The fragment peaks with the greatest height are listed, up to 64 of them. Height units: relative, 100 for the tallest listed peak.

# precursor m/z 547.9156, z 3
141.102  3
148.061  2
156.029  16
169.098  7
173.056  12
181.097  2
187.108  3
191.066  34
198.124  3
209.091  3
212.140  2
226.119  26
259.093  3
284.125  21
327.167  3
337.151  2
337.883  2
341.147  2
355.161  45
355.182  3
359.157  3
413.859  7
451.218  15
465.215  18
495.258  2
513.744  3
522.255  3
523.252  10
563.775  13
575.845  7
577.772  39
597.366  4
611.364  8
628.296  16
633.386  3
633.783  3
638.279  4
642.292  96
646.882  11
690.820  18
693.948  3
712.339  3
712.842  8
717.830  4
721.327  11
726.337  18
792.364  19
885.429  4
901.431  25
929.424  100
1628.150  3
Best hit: ANRYSEAHPQEPADG
Chance of being right: 0.99
Alternatives: none
Modified residues: none
Monoisotopic mass: 1640.7179 Da
Cleavages seen: 8 of 14
Species: Mus musculus
Order taken from the database: A1-E6, D14-G15
Identified fragments: 141.102 (internal-PA-CO), 169.098 (internal-PA), 173.056 (y2-H2O), 191.066 (y2), 198.124 (internal-PQ-CO), 226.119 (internal-PQ), 284.125 (internal-PAD), 337.151 (internal-PQE-H2O), 341.147 (y4-H2O), 355.161 (internal-PQE), 359.157 (y4), 465.215 (b8^2), 513.744 (b9^2), 523.252 (internal-PQEPA), 577.772 (b10^2), 633.783 (b11-NH3^2), 638.279 (internal-PQEPAD), 642.292 (b11^2), 690.820 (b12^2), 717.830 (b13-NH3^2), 721.327 (b6), 726.337 (b13^2), 792.364 (b7), 901.431 (a8), 929.424 (b8)

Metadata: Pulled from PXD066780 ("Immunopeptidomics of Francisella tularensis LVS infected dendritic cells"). Keep in mind that nobody digested this sample with a protease before measuring it. Run on Q Exactive.